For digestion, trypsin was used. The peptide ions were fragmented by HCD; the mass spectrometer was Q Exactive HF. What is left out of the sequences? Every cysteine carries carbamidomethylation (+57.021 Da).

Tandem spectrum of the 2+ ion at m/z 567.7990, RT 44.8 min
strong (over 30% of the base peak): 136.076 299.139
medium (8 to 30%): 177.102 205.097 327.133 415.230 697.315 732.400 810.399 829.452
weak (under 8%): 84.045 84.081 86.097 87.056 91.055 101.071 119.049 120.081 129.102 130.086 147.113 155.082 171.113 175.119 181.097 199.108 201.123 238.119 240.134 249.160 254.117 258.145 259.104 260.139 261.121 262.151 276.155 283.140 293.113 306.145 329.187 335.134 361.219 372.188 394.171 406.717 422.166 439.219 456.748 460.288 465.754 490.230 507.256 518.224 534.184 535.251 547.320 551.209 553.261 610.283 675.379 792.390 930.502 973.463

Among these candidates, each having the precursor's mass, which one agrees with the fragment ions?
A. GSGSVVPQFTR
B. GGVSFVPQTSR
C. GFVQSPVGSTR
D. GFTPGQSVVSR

Choice D (GFTPGQSVVSR).

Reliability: 0.99
Peak assignments: y1 +R = 175.119, y2 +S = 262.151, y3 +V = 361.219, y4 +V = 460.288, y5 +S = 547.320, y6 +Q = 675.379, y7 +G = 732.400, y8 +P = 829.452, y8^2+ = 415.230, y9 +T = 930.502, y9^2+ = 465.754, b2 +GF = 205.097, b3 +T = 306.145, y6-H2O^2+ = 329.187, y8-NH3^2+ = 406.717, y9-H2O^2+ = 456.748, a2 = 177.102, PGQ internal = 283.140, GQSV internal = 372.188, imm Q-NH3 = 84.045, imm Q = 101.071, imm F = 120.081
Probable second peptide in the scan: YYLSGNYEK (2+), giving y1 = 147.113, y2 = 276.155, b2 = 327.133, y3 = 439.219, y4 = 553.261, y5 = 610.283, y6 = 697.315, y7 = 810.399, y8 = 973.463